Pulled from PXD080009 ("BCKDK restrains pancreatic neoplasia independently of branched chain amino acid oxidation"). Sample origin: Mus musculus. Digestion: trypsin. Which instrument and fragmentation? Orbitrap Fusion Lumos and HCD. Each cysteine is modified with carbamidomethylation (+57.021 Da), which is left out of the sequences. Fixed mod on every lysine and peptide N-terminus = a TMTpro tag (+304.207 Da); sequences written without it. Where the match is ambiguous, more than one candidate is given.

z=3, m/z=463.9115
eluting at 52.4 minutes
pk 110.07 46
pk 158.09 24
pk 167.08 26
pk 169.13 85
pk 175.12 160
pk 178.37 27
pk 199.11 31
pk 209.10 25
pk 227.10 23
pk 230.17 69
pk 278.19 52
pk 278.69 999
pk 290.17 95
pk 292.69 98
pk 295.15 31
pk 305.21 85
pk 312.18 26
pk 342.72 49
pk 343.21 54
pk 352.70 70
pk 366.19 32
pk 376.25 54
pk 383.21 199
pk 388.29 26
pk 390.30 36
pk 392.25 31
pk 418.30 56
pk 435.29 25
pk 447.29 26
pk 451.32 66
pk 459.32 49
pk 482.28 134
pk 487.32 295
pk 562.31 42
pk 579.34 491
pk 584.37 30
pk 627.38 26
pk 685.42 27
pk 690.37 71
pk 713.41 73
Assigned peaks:
y1 175.12
y2 312.18
y3 383.21
y4 482.28
y5 579.34
y5^2 290.17
b1 418.30
y1-17 158.09
y2-17 295.15
y3-17 366.19
y5-17 562.31
y6-18 690.37
b2-98 487.32
b3-98 584.37
b4-98 713.41
a1 390.30
internal PE-28 199.11
internal AH 209.10
internal PE 227.10
immonium H 110.07
intact tag 305.21
Interpretation: LS(ph)PEPVAHR
Confidence in the match: confident, 99%
Mods: phosphorylation on S2; Monoisotopic mass: 1388.7138 Da; Mass error: -0.8 ppm; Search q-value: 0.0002; From protein: Smad nuclear-interacting protein 1 (Snip1, Q8BIZ6); Taxon: Mus musculus; Neutral mass: 1388.713 Da; Order not fixed by the main ion series: S2-E4